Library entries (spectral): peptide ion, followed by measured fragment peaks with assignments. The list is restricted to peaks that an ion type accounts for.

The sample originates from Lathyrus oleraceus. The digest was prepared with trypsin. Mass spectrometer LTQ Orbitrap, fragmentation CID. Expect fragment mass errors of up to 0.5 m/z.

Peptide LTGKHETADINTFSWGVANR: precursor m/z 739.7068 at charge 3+
- 360.23(29) = y3
- 459.33(23) = y4
- 477.42(30) = b9^2
- 516.30(94) = y5
- 517.30(22) = y5 13C
- 534.00(41) = b10^2
- 590.96(37) = b11^2
- 632.62(40) = y11^2 or b12-H2O^2
- 641.51(47) = b12^2
- 702.31(71) = y6
- 703.39(19) = y6 13C
- 715.08(100) = b13^2
- 758.56(20) = b14^2
- 789.39(94) = y7
- 790.40(33) = y7 13C
- 842.60(50) = b15-H2O^2
- 851.60(92) = b15^2
- 879.92(21) = b16^2
- 929.72(78) = b17^2
- 936.39(54) = y8
- 937.45(22) = y8 13C
- 953.45(15) = b9
- 965.20(41) = b18^2
- 1022.14(18) = b19^2
- 1037.53(22) = y9
- 1066.43(14) = b10
- 1151.47(19) = y10
Assignment confidence: high